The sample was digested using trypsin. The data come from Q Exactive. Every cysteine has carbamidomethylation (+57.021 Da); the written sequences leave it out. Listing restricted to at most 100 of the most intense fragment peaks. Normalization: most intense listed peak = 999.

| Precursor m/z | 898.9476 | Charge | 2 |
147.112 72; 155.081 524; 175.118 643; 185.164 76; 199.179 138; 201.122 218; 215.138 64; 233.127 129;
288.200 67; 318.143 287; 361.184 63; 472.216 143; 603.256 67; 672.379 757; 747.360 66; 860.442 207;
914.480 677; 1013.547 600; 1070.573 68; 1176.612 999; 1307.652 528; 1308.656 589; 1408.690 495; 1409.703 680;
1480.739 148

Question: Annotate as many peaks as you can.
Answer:
b2	155.081
y1	175.118
int. TI	215.138
y2	288.200
b3	318.143
b5-H2O	472.216
b6-H2O	603.256
y5	672.379
y7	914.480
y8	1013.547
y9	1176.612
y10	1307.652
y10 isotope	1308.656
y11	1408.690
y11 isotope	1409.703

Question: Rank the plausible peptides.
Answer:
1. GPYATMYVNQPWTIR: secure, 99%

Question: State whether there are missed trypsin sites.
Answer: Zero missed sites.